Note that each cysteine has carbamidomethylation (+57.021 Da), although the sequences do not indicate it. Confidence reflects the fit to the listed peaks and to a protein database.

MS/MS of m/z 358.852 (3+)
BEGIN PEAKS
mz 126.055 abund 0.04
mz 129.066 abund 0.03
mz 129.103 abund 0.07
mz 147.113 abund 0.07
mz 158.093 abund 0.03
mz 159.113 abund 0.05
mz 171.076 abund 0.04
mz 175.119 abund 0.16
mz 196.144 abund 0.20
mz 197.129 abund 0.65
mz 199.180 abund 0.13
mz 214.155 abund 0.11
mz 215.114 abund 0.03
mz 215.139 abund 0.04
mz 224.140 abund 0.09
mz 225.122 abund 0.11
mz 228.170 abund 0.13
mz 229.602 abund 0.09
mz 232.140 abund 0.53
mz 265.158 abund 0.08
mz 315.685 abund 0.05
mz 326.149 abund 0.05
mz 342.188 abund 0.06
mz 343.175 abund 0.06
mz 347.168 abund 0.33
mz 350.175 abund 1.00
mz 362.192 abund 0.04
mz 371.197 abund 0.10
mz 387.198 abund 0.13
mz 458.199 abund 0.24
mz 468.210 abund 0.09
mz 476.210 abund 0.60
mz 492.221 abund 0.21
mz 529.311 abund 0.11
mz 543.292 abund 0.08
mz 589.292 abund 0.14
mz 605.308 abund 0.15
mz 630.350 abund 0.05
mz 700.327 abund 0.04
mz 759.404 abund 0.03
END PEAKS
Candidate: ESVETPERK
Match probability: 90%
Molecular formula: C44H75N13O18 | Intensity explained: 9% | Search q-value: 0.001
Fragment ions: y1 +K (147.113); y4 +PER (529.311); y4++ (265.158); y5 +T (630.350); y5++ (315.685); y6 +E (759.404); y1-H2O (129.103); y6-H2O++ (371.197)

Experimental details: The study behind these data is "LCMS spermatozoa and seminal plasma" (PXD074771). Organism: Equus caballus. Ejaculates separated into seminal plasma and sperm pellet; proteins digested and analysed by Vanquish nanoLC with Orbitrap Exploris 240 in DDA mode; Sequest HT search against horse UniProt proteome, 1% FDR. Sample details: material: seminal plasma. The digesting enzyme was trypsin. How were the ions fragmented? By HCD.